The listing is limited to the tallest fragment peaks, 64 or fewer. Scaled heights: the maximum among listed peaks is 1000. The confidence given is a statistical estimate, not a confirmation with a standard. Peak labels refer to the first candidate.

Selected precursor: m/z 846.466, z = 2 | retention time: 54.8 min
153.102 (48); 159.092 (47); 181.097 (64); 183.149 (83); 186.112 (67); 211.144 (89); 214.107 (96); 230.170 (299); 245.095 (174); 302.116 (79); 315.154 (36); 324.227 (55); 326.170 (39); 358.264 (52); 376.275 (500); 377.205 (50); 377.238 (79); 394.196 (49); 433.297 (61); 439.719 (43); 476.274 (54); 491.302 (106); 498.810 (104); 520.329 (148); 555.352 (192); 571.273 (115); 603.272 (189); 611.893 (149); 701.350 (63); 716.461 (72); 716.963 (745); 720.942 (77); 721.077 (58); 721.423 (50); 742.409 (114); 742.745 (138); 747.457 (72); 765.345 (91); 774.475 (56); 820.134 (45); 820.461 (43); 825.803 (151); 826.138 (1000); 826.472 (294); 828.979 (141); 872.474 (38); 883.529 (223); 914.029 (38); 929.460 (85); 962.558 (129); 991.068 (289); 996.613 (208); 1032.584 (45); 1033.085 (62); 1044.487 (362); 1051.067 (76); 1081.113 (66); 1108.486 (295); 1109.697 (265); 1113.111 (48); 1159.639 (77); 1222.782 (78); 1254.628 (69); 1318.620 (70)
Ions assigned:
- y1, 376.28
- y2, 491.30
- y5, 872.47
- b1, 377.24
- b5, 820.46
- y1-H2O, 358.26
- imm W, 159.09
- intact tag, 230.17
Top candidate: (+229.16)-FWGSIAYFDK(+229.16)
Chance of being right: 90%
Close rivals: none found
Molecular formula: C78[13C]8H120N14[15N]2O19; Theoretical neutral mass: 1690.9125 Da; Bonds covered: 4 of 9; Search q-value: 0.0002; Organism: Oceanidesulfovibrio marinus; Order taken from the database: W2-I5, A6-F8

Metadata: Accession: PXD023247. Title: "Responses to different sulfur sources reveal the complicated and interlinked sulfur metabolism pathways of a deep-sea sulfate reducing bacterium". The sample was prepared from Oceanidesulfovibrio marinus. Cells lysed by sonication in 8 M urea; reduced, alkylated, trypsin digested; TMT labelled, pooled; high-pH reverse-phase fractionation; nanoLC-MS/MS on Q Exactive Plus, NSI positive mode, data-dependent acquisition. Sample conditions: run type: fraction series; strain: CS1; material: cells. The digesting enzyme was trypsin. Acquisition: HCD on Q Exactive Plus.